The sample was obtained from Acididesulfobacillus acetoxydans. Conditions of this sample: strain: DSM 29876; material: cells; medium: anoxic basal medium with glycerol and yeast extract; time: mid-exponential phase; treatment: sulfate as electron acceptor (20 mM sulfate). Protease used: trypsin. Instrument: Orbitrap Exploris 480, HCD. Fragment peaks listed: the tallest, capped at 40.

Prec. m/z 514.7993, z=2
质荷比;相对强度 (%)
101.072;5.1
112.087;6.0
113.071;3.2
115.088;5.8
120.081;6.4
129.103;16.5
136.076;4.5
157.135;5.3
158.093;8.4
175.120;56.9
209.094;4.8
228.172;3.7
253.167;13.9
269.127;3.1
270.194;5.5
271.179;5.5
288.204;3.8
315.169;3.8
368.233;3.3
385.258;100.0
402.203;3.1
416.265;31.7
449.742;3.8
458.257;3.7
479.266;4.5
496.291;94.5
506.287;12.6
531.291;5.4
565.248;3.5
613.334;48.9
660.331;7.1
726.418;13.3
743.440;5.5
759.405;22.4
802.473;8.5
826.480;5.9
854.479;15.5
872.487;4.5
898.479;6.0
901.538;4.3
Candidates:
  LRVEDLQR | firm, 99%
Modifications: none; Elemental formula: C43H77N15O14; Monoisotopic mass: 1027.5774 Da; Mass error: +6.4 ppm; Bond coverage: 7 of 7; Source protein: Aminotransferase (DEACI_1965, A0A8S0VXT4); Organism: Acididesulfobacillus acetoxydans; Order taken from the database: none
Fragment matches: y1 175.120; y3 416.265; y4 531.291; y5 660.331; y6 759.405; y7^2 458.257; b2 270.194; b5 613.334; b6 726.418; b7 854.479; y1-NH3 158.093; y7-NH3 898.479; y7-NH3^2 449.742; b2-NH3 253.167; a7 826.480; prec-NH3^2 506.287; imm Q 101.072; imm R-NH3 112.087